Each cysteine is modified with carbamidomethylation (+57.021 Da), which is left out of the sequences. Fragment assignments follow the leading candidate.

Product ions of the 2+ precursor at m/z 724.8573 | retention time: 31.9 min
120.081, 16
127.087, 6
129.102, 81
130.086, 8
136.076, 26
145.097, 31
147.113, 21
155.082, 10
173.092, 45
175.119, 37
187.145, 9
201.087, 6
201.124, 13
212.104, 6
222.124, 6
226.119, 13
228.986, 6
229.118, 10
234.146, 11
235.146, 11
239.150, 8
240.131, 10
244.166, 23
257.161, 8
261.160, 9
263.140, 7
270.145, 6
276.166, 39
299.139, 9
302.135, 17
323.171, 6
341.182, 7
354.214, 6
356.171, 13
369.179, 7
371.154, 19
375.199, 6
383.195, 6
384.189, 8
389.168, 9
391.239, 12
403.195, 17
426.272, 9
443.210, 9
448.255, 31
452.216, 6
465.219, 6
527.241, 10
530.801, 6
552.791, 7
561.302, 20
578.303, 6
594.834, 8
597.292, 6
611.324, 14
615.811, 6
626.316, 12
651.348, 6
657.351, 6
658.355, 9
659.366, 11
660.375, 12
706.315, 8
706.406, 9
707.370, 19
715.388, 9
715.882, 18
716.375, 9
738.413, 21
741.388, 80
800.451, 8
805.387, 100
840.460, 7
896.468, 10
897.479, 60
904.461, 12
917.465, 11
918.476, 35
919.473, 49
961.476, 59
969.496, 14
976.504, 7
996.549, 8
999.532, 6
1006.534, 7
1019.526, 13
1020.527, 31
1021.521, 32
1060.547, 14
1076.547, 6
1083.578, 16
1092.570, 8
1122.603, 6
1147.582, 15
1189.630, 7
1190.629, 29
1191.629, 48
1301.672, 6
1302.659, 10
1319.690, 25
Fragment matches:
175.119  y1
375.199  y3
561.302  y5
805.387  y7
403.195  y7++
904.461  y8
961.476  y9
1060.547  y10
1147.582  y11
173.092  b2
302.135  b3
389.168  b4
741.388  b8
840.460  y8-CH4SO
897.479  y9-CH4SO
996.549  y10-CH4SO
1083.578  y11-CH4SO
155.082  b2-H2O
371.154  b4-H2O
527.241  b6-H2O
626.316  b7-H2O
145.097  a2
Matches:
1. TAESVGVPM(+15.99)SVAER (prob. 99%)
Molecular formula: C59H101N17O23S
Calculated monoisotopic mass: 1447.6977 Da
Mass error: +1.6 ppm
Matched intensity: 37%
Neutral mass: 1447.700 Da
Residues whose order the peaks leave open: T1-A2, S10-V11, A12-E13

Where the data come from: Experimental condition: organism: Metallosphaera javensis; material: whole cells; treatment: none (host monoculture). The digest was prepared with trypsin. Acquisition: HCD on Orbitrap Exploris 480.